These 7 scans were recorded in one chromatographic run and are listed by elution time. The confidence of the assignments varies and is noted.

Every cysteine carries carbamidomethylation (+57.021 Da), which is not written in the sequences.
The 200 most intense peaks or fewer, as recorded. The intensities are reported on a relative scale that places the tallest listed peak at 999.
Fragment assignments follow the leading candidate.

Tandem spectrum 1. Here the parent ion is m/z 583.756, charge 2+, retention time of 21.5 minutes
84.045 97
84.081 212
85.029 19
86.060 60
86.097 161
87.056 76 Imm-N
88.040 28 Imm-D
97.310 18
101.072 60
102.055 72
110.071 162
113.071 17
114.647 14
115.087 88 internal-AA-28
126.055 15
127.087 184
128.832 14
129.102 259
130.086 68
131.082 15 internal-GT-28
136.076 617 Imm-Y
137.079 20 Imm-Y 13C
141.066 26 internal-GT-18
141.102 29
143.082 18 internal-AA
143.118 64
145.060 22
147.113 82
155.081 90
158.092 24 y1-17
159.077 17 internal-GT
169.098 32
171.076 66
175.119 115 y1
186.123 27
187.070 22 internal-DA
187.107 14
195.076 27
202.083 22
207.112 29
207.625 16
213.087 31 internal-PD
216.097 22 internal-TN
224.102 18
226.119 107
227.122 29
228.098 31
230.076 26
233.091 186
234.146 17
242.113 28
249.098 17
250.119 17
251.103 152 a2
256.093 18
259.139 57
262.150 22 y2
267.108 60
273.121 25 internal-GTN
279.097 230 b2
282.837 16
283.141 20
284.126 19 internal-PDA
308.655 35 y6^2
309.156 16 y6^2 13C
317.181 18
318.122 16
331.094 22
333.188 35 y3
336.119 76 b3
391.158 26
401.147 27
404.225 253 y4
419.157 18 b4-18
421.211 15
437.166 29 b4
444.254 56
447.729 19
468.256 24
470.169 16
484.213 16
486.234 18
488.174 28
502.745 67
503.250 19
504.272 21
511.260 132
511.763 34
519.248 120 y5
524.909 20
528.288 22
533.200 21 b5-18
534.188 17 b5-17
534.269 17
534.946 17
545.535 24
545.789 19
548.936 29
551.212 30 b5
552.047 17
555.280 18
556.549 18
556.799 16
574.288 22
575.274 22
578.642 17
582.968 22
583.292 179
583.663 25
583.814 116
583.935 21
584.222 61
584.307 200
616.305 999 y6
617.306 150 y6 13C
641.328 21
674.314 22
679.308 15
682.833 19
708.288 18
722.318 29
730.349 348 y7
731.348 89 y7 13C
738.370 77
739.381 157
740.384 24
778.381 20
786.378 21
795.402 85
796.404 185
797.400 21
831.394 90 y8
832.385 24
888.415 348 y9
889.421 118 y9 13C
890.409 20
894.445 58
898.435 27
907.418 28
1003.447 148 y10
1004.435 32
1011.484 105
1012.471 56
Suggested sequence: YN[+0.9840]GTNPDAASR
Match probability: 99%

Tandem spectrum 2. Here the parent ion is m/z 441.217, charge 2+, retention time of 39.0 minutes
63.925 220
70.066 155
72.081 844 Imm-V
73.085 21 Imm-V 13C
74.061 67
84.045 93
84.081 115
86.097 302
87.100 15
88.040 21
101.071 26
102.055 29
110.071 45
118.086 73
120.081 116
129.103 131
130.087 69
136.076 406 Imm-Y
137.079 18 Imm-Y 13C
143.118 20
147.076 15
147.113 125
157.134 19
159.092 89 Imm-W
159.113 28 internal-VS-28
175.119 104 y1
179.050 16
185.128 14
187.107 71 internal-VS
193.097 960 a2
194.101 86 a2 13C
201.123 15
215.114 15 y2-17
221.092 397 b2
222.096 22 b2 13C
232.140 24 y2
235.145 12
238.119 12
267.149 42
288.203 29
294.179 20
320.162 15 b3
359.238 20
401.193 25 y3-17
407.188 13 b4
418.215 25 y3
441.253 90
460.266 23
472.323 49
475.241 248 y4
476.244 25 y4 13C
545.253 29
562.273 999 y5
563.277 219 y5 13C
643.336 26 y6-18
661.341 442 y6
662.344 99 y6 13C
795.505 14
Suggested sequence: GYVSGWGR
Match probability: 99%

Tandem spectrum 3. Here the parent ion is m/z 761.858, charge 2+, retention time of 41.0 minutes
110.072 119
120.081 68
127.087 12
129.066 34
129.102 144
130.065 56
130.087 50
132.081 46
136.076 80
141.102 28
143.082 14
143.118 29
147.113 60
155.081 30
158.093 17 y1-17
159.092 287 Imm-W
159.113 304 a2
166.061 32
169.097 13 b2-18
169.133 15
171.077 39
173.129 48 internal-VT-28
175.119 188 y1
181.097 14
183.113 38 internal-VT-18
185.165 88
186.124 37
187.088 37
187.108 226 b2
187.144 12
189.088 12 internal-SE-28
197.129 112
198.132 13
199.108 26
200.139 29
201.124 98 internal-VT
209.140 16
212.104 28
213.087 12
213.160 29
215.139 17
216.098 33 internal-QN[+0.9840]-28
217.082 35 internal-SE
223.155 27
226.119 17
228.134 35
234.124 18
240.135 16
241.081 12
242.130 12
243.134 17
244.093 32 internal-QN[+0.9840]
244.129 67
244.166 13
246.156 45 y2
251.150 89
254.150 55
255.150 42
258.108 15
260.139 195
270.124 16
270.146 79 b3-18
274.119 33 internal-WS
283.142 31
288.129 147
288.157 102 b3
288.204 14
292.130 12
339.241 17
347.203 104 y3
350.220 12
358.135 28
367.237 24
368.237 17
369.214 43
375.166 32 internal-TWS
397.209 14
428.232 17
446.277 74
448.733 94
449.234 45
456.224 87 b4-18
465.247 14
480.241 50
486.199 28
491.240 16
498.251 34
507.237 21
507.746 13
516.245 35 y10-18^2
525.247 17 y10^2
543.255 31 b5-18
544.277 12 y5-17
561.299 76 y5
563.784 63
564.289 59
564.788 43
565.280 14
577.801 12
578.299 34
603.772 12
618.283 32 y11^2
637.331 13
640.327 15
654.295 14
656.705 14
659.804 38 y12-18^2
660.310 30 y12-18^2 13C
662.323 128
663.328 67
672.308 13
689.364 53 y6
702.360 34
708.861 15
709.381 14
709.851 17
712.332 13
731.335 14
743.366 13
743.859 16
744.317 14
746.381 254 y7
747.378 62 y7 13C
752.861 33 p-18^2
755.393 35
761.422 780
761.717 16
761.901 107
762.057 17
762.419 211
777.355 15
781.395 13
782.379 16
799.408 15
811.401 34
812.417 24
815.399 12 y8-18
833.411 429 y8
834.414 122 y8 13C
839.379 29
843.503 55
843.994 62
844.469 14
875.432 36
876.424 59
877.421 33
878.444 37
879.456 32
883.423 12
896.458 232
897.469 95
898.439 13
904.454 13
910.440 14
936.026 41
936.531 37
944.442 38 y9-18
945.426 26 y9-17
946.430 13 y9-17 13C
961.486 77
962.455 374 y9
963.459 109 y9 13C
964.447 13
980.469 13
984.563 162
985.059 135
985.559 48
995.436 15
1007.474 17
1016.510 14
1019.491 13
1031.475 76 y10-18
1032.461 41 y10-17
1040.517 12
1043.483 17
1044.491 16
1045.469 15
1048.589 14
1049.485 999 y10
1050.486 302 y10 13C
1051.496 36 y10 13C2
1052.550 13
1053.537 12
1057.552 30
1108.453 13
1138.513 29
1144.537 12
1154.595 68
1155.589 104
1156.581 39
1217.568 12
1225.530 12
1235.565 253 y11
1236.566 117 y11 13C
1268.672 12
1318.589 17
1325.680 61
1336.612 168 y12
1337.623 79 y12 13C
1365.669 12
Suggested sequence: SVTWSESGQN[+0.9840]VTAR
Match probability: 98%

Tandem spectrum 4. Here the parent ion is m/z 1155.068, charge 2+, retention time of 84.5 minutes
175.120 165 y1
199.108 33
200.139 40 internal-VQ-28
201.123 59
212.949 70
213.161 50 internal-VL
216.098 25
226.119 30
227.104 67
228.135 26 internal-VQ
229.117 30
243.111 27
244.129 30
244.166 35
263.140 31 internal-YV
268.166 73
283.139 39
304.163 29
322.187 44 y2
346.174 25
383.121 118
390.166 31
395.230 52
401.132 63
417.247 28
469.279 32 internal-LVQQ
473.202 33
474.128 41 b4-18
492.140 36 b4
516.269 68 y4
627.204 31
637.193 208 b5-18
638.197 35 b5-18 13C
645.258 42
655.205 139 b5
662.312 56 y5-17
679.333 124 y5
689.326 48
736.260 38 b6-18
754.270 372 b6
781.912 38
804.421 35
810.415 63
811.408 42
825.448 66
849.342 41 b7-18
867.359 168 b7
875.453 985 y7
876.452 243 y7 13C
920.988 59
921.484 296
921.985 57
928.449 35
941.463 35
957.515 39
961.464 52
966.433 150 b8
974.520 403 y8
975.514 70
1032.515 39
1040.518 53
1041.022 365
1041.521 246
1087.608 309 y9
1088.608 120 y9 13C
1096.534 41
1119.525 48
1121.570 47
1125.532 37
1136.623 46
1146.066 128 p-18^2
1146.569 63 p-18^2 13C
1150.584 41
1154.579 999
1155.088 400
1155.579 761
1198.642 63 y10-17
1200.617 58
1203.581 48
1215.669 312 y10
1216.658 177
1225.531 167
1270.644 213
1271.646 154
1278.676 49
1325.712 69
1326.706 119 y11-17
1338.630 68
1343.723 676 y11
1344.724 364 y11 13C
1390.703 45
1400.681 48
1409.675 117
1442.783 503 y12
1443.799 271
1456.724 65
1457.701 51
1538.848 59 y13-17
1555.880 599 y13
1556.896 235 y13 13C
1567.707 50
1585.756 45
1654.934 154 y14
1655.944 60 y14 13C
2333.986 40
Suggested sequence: DN[+0.9840]CTYVLVQQIVPVYGHFR
Match probability: 99%

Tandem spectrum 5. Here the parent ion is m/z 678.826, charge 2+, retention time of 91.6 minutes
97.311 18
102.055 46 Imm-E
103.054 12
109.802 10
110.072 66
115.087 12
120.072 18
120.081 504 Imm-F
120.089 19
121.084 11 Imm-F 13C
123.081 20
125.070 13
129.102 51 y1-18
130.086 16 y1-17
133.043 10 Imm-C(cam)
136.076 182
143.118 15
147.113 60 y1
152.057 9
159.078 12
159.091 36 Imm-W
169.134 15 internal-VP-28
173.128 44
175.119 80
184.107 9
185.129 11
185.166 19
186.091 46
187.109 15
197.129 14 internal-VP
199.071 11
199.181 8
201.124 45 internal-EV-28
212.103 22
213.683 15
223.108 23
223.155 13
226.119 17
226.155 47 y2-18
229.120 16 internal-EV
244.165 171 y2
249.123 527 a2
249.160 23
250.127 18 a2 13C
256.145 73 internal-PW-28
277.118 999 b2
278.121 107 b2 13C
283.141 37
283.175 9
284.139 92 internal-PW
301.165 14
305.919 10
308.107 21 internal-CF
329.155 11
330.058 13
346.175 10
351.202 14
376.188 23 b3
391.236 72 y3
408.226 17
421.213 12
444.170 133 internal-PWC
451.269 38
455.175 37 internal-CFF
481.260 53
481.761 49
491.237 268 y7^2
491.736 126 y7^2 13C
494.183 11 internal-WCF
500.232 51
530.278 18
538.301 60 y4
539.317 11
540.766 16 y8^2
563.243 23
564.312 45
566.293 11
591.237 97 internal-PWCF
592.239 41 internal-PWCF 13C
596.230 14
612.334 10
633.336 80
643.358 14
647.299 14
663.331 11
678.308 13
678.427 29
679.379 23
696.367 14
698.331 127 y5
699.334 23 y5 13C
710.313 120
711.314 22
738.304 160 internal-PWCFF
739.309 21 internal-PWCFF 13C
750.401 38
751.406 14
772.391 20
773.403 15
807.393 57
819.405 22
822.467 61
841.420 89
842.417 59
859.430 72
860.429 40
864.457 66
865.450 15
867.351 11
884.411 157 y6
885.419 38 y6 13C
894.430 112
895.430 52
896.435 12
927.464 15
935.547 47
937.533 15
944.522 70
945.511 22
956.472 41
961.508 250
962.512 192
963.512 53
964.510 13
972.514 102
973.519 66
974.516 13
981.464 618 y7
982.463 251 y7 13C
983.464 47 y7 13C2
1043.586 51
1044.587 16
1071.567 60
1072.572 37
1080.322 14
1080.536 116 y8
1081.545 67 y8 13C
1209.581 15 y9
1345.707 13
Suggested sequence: FEVPWCFFPK
Match probability: 99%

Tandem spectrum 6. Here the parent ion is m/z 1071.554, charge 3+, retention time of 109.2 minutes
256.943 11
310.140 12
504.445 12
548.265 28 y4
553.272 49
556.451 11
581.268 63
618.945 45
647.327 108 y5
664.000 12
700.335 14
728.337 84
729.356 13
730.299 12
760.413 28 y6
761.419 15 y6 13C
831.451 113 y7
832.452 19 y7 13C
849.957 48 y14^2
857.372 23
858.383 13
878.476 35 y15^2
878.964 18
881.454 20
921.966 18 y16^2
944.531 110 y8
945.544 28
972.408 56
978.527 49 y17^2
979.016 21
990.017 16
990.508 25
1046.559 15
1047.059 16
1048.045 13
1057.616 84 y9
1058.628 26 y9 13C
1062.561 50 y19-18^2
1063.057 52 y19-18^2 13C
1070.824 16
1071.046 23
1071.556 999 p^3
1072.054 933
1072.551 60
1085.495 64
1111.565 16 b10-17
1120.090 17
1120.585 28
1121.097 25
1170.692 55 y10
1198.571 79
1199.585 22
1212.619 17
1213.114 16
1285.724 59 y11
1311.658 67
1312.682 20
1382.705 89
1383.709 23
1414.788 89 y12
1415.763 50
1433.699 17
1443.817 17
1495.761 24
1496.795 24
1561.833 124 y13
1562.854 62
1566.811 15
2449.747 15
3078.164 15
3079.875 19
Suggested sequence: [+43.0058]-Q[+0.9840]KDIVDSIKGELSGHFEDLLLAIVNCVR
Match probability: 65%
Other possibilities: [+43.0058]-QKDIVDSIKGELSGHFEDLLLAIVNCVR at M+1 35%
A deamidated peptide is hard to tell from a heavier isotope of the unmodified one.

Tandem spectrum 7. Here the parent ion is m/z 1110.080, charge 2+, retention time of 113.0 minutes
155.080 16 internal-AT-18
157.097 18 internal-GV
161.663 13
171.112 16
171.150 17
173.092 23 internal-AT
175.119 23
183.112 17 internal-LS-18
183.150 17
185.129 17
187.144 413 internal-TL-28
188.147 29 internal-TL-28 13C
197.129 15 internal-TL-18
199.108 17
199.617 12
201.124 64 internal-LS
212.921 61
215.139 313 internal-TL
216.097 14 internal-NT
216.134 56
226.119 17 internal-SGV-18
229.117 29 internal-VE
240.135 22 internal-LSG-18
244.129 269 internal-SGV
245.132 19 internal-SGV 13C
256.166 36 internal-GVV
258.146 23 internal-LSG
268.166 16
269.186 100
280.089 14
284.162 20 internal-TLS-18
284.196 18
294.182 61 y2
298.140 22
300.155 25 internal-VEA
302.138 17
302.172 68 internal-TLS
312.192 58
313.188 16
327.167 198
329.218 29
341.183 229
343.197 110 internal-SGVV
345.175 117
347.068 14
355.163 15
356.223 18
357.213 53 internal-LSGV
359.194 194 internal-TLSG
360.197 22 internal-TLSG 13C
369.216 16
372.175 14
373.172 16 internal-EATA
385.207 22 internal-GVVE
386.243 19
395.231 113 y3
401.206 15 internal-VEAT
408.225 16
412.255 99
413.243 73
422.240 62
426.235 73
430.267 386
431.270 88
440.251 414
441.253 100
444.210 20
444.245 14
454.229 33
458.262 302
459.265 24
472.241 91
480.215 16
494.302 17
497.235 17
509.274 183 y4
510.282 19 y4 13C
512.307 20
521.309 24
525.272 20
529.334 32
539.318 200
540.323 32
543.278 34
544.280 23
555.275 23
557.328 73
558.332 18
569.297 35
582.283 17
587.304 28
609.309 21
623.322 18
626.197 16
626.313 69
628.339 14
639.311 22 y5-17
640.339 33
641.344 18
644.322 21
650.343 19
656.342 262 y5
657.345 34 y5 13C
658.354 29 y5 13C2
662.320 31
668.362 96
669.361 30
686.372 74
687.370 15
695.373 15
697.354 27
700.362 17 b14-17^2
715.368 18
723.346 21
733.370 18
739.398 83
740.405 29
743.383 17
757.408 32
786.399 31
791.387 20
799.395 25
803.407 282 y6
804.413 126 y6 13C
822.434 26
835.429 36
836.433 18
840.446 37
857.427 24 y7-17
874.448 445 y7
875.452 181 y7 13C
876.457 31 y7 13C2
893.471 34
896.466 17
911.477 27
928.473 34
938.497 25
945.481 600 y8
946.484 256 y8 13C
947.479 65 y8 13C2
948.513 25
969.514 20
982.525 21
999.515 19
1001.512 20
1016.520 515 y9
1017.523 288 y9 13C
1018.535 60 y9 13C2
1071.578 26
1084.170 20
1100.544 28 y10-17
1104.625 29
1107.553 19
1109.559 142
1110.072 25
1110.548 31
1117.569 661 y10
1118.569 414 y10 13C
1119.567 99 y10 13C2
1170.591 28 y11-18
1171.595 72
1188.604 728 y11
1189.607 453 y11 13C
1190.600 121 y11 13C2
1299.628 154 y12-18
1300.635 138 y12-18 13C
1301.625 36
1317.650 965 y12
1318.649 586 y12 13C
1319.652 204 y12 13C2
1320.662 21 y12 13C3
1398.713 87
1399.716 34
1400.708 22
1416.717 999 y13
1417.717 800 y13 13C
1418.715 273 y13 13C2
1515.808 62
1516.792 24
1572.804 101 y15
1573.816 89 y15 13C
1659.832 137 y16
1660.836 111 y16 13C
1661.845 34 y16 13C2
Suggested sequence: [+42.0106]-FRTLSGVVEATAAAFFNTFK
Match probability: 99%

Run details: In terms of species, the sample is from Homo sapiens. Sample details: material: lung tissue; clinical group: lung adenocarcinoma tumor; method: nanoLC-MS/MS, Q Exactive Plus, data-dependent, label-free. MS/MS fragmentation: HCD.